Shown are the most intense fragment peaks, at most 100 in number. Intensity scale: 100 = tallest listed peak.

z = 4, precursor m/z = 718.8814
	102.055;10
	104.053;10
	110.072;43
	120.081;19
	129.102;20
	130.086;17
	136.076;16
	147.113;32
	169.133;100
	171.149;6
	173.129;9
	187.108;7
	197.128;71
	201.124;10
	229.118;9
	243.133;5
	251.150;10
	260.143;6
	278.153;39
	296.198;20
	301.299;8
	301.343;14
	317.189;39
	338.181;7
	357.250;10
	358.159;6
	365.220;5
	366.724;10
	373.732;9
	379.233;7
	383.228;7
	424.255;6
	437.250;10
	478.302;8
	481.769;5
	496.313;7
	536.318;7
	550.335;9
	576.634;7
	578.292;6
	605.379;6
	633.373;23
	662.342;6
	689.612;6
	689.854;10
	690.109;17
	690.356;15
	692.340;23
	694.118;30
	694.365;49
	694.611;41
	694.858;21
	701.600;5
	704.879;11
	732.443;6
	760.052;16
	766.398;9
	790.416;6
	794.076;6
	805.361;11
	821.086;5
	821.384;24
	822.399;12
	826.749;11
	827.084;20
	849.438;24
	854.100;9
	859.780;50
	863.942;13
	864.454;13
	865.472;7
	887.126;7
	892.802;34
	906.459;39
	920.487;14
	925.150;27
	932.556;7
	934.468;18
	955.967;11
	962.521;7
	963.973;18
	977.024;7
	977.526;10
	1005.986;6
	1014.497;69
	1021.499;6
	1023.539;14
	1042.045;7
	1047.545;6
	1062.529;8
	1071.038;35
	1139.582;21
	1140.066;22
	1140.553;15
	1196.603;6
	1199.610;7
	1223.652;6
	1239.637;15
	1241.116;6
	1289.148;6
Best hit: VPVVSLHITDNPSRYFLLENNSVMK
Confidence in the match: 99%
Next best: none
Molecular formula: C129H206N34O38S | Precursor error: +0.4 ppm | Matched intensity: 70% | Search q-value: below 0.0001 | From protein: Inactive dipeptidyl peptidase 10 (Dpp10, Q6NXK7) | Residues: 499-523 | Species: Mus musculus | Measured neutral mass: 2871.496 Da | Order not fixed by the main ion series: S5-L6, P12-F16, N21-V23
Marked peaks: 102.055 = imm E | 104.053 = imm M | 110.072 = imm H | 120.081 = imm F | 129.102 = y1-H2O | 130.086 = y1-NH3 | 136.076 = imm Y | 147.113 = y1 | 169.133 = a2 | 173.129 = SL-CO internal | 187.108 = VS internal | 197.128 = b2 | 201.124 = SL internal | 243.133 = LE internal | 251.150 = LH internal | 260.143 = y2-H2O | 278.153 = y2 | 296.198 = b3 | 338.181 = SLH internal | 366.724 = b7++ | 383.228 = PVVS internal | 437.250 = VSLH internal | 496.313 = PVVSL internal | 578.292 = y5 | 633.373 = PVVSLH internal | 692.340 = y6 | 694.118 = y24++++ | 694.365 = y24++++ M+1 | 694.611 = y24++++ M+2 | 694.858 = y24++++ M+3 | 732.443 = b7 | 760.052 = y19+++ | 821.384 = y7 | 826.749 = y21+++ | 827.084 = y21+++ M+1 | 849.438 = y14++ | 859.780 = y22+++ | 892.802 = y23+++ | 906.459 = y15++ | 925.150 = y24+++ | 934.468 = y8 | 963.973 = y16++ | 1005.986 = y17-NH3++ | 1014.497 = y17++ | 1047.545 = y9 | 1062.529 = y18-NH3++ | 1071.038 = y18++ | 1139.582 = y19++ | 1239.637 = y21++ | 1289.148 = y22++

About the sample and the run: Organism of origin: Mus musculus. Sample conditions: strain: C57BL/10J; extract: SDS lysate, MED FASP LysC and trypsin digest. Protease for the digest: trypsin. Precursors were fragmented using HCD; instrument: Q Exactive HF.